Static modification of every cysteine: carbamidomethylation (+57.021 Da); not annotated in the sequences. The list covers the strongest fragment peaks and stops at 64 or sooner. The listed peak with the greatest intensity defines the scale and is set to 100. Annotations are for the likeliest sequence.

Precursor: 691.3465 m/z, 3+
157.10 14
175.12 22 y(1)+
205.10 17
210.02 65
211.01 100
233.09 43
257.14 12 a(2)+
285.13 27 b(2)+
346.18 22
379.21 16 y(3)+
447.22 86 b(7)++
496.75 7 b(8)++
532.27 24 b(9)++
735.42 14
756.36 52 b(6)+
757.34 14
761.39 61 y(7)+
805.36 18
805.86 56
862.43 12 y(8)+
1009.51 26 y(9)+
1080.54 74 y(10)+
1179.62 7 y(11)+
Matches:
1. HFLETQHVAFTPGLDFGR, almost certain
Formula: C96H138N26O26
Share of listed intensity explained: 54%
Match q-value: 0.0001
Protein match: Aminotransferase (PP_4692, Q88DX6)
Protein positions: 339-356
Residues the ladder does not order: H1-F2, L3-Q6, P12-D15, F16-G17

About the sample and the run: Sampled organism(s): Pseudomonas putida KT2440. Conditions of this sample: strain: PaW85 (KT2440 isogenic); material: whole cells; genotype: wild type; medium: M9 glucose + casamino acids; time: mid-log phase. Protein cleavage by trypsin. Instrument: LTQ Orbitrap XL.